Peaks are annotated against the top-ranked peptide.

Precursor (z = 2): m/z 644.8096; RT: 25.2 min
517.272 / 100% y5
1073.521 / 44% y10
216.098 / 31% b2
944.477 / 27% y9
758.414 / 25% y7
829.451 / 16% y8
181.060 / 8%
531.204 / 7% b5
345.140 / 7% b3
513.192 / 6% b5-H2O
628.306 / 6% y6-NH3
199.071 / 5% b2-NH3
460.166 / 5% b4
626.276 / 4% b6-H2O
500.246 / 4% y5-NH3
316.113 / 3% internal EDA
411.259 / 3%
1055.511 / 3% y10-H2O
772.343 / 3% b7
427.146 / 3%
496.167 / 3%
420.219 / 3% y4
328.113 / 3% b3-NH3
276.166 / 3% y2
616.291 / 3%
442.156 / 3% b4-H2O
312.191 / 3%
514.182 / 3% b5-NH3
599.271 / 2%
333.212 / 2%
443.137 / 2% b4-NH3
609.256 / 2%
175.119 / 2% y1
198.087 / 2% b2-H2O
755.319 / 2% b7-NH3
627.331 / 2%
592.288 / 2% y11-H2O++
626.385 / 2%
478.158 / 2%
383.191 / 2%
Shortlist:
1. SQEDALQPGSTR, probability 99%
PTMs: none
Molecular formula: C51H85N17O22
Mass error: -0.7 ppm
From protein: Protein FAM170A (FAM170A, A1A519)
Position in protein: 28-39
Observed mass: 1287.605 Da
Residues whose order the peaks leave open: S1-Q2, L6-Q7, G9-S10

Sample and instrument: Sample: Homo sapiens. Protease for the digest: trypsin. Precursors were fragmented using HCD.